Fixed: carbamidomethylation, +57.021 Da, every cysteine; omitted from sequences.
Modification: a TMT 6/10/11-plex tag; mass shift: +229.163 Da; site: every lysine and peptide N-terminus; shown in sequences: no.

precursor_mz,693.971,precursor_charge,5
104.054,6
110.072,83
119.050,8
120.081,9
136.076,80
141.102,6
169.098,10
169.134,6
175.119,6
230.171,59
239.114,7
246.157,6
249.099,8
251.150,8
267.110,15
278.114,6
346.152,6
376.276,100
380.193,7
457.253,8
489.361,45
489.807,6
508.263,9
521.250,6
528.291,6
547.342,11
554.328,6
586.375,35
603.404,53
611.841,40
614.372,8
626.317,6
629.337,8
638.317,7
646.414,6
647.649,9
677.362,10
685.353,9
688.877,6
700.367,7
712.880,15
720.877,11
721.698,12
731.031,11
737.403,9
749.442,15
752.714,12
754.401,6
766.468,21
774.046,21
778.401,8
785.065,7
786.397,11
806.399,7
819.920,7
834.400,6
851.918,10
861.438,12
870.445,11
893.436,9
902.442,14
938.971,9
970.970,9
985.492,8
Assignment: YDKIEDMAMM(ox)THLHEPAVLYNLK, 50% / YDKIEDMAM(ox)MTHLHEPAVLYNLK, 45% / YDKIEDM(ox)AMMTHLHEPAVLYNLK, 5%
Positional isomers that this scan does not fully resolve.
Matched peaks (first sequence): 376.276 (y1); 110.072 (imm(H)); 136.076 (imm(Y)); 230.171 (cleaved tag); 603.404 (y3); 489.361 (y2); 611.841 (b6^2); 586.375 (y3-17); 766.468 (y4); 774.046 (b15^3); 267.110 (internal HE); 749.442 (y4-17); 712.880 (b8^2); 902.442 (b11^2); 731.031 (b14^3); 851.918 (b10^2); 677.362 (b7^2); 169.098 (internal PA); 970.970 (b12^2); 508.263 (b2); 647.649 (b12^3); 893.436 (b11-18^2); 249.099 (internal HE-18); 778.401 (b9^2); 251.150 (internal HL); 806.399 (b16^3); 380.193 (internal LHE); 239.114 (internal TH); 554.328 (b5^2); 141.102 (internal PA-28); 489.807 (b4^2); 104.054 (imm(M)); 278.114 (internal YN)

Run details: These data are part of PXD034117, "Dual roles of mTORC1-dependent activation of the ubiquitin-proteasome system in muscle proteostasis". In terms of species, the sample is from Mus musculus. Conditions of this sample: material: skeletal muscle. The protease used was trypsin. Run on Q Exactive HF.